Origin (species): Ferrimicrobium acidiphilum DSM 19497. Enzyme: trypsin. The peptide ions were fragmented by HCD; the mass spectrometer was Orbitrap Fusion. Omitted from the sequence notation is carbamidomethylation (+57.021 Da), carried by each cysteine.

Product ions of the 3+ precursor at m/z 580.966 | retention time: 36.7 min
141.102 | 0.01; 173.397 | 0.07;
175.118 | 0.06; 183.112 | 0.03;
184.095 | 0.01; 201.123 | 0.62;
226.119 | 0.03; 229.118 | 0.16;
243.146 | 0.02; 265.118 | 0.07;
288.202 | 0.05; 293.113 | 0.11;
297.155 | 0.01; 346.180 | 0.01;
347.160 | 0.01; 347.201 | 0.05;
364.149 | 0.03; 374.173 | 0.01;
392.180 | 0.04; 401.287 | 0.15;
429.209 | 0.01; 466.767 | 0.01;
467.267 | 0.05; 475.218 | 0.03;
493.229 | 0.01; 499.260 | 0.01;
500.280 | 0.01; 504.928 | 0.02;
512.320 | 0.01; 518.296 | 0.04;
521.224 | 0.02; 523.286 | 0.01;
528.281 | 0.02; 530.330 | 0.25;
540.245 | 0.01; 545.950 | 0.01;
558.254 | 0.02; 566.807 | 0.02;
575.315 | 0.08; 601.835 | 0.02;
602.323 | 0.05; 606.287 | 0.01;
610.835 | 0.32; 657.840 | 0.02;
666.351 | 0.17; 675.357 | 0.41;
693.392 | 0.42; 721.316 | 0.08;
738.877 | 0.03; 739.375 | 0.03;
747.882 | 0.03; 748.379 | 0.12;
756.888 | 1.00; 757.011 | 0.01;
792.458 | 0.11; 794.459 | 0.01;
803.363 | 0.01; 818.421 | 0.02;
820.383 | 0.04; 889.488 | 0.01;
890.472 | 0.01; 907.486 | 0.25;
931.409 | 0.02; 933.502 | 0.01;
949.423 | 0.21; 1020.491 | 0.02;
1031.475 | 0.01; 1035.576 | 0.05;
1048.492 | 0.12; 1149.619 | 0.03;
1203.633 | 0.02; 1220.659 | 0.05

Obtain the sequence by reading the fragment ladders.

With a charge of 3+, the precursor at m/z 580.966 amounts to 1739.876 Da as a neutral molecule.

y ladder as read from the C-terminus, with water plus a proton (19.018) as the base:
y1 175.118: +156.100 = R
y2 288.202: +113.084 = L/I
y3 401.287: +113.085 = L/I
y4 530.330: +129.043 = E
y5 693.392: +163.062 = Y
y6 792.458: +99.066 = V
y7 907.486: +115.028 = D
y8 1035.576: +128.090 = K
y9 1149.619: +114.043 = N
y10 1220.659: +71.040 = A
Going from the last y ion to the whole peptide (MH+): 520.22 = unidentified residues

The b ladder begins at 1.007 (a proton) and is read from the N-terminus:
b2 229.118: +228.111 = a gap consistent with D + L/I, or E + V, or M + P
b3 392.180: +163.062 = Y
b4 521.224: +129.044 = E
b ion 949.423: +428.199 = unidentified residues
b ion 1048.492: +99.069 = V

These singly charged ions give only part of the sequence: [228.111]YEANKDVYELLR. L is written for L/I.

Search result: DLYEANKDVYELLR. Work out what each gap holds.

228.111 = DL (calculated 228.111)
Total: 1739.873 Da calculated, 1739.876 Da from the precursor.

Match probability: 99%
Annotated peaks:
y12 2+: 756.888
a2: 201.123
y5: 693.392
y11 2+: 675.357
y10 2+: 610.835
y7: 907.486
y4: 530.330
b8: 949.423
y11-H2O 2+: 666.351
b2: 229.118
y3: 401.287
b9: 1048.492
y12-NH3 2+: 748.379
int. YE: 293.113
y6: 792.458
y9 2+: 575.315
int. YE-CO: 265.118
y1: 175.118
y10: 1220.659
y10-NH3 2+: 602.323
y8: 1035.576
y5 2+: 347.201
y2: 288.202
y8 2+: 518.296
b3: 392.180
b8 2+: 475.218
y12-H2O 2+: 747.882
y9: 1149.619
int. YEA: 364.149
y12 3+: 504.928
b8-H2O: 931.409
b4: 521.224
int. NK: 243.146
y10-H2O 2+: 601.835
y10-NH3: 1203.633
y9-NH3 2+: 566.807
int. ANKD: 429.209
b9-NH3: 1031.475
y4-H2O: 512.320
b3-H2O: 374.173
b10 2+: 606.287
a4: 493.229